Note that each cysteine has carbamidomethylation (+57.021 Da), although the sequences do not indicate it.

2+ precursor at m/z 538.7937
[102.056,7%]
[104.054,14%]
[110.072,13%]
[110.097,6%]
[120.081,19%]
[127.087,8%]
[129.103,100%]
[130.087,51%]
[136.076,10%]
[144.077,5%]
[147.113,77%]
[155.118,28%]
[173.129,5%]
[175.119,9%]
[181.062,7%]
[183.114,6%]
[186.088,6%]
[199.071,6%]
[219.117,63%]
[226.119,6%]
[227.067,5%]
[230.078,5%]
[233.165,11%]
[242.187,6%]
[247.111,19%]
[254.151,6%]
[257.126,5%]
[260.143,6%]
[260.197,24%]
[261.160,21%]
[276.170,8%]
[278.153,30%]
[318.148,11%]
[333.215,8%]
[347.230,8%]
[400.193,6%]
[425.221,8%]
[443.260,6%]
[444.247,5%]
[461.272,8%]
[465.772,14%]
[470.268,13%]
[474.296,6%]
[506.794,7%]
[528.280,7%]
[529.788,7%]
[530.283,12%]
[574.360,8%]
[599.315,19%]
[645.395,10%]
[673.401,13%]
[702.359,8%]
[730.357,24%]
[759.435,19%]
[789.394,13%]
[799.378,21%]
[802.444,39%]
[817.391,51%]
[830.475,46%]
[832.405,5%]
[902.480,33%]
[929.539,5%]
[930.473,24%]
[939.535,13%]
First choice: M[+15.9949]VANAIQSVK
Est. probability: 0.99
Lower-ranked matches: none in contention
Formula: C45H81N13O15S; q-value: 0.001
What each peak is:
y1	147.113
y3	333.215
y4	461.272
y5	574.360
y6	645.395
y7	759.435
y8	830.475
y9	929.539
b2	247.111
b3	318.148
b9	930.473
y1-H2O	129.103
y1-NH3	130.087
y4-H2O	443.260
y4-NH3	444.247
b2-CH4SO	183.114
b3-CH4SO	254.151
a2	219.117
a9	902.480
precursor-CH4SO 2+	506.794
precursor-H2O 2+	529.788
precursor-NH3 2+	530.283
internal ANA	257.126
M immonium	104.054

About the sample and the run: Sample species: Plasmodium falciparum 3D7. Sample details: strain: 3D7; material: gametocytes; extract: acid-extracted histones, in-gel digest. Proteolytic enzyme: trypsin. Measurements were performed with Q Exactive Plus as the instrument.